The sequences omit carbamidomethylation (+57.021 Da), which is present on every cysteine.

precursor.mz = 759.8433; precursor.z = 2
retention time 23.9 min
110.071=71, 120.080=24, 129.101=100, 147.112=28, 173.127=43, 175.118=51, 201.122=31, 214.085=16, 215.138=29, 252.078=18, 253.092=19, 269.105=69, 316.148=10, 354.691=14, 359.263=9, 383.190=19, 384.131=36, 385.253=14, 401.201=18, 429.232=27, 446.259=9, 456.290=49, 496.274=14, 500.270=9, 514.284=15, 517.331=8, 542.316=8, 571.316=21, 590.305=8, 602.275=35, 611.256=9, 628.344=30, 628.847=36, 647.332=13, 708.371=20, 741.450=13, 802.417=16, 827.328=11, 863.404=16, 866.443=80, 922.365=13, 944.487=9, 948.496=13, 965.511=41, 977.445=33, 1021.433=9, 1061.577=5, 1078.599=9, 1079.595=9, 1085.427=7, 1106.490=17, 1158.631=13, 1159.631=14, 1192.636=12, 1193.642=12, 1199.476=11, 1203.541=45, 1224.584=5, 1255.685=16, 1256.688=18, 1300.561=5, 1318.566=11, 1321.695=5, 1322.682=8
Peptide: SLDPENSETELER 99%
Modifications: none
Elemental formula: C61H99N17O28
Theoretical neutral mass: 1517.6845 Da
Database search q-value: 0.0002
Source protein: Shootin-1 (SHTN1, A0MZ66)
Protein's organism: Homo sapiens
Precursor neutral mass: 1517.672 Da
Residues whose order the peaks leave open: S1-L2, S7-E8, T9-E12
Peaks accounted for:
a2 173.127
y1 175.118
b2 201.122
b3 316.148
y10²⁺ 602.275
y5 647.332
y7 863.404
y8 977.445
b10-NH3 1085.427
y9 1106.490
y10 1203.541
y11-H2O 1300.561
y11 1318.566

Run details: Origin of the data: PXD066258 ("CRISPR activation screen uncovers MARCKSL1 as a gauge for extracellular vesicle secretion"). The sample originates from Homo sapiens. Proteins were subjected to digestion with trypsin. Note that fragmentation was by HCD.